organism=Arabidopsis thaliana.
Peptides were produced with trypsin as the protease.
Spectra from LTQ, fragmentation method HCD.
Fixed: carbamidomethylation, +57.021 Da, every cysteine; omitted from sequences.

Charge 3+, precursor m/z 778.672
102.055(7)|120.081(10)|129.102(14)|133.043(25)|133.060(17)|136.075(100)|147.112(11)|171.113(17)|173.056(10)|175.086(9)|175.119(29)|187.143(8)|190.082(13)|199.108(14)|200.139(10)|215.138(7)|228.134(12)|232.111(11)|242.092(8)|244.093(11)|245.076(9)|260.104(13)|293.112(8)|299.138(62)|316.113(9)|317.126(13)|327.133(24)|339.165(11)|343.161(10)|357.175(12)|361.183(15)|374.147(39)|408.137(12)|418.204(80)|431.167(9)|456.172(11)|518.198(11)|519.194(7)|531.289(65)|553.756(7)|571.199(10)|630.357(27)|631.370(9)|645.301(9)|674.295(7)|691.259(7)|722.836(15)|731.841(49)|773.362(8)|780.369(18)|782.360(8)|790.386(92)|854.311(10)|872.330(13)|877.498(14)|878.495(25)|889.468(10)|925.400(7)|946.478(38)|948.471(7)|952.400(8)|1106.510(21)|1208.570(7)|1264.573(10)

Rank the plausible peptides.
YYEDEATPTGTCGVCVLGGER (almost certain)

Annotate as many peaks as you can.
175.119	y1
361.183	y3
418.204	y4
531.289	y5
630.357	y6
790.386	y7
946.478	y9
1106.510	y10
553.756	y10++
1264.573	y12
731.841	y14++
782.360	y15++
327.133	b2
456.172	b3
571.199	b4
872.330	b7
773.362	y7-NH3
722.836	y14-H2O++
854.311	b7-H2O
299.138	a2
171.113	int LG
199.108	int TP
228.134	int LGG
232.111	int VC-CO
244.093	int GGE
245.076	int ED
260.104	int VC
293.112	int YE
316.113	int DEA
317.126	int CGV
357.175	int TPTG
408.137	int YED
102.055	imm. E
133.043	imm. C(cam)
136.075	imm. Y

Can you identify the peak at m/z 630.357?
m/z 630.357 is identified as y6, representing the last 6 residues (VLGGER), charge 1+.

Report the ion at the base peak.
The peak at m/z 136.075 is imm. Y: the immonium ion of tyrosine.

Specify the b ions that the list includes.
b2, b3, b4 and b7.

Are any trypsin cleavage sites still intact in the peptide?
None were missed.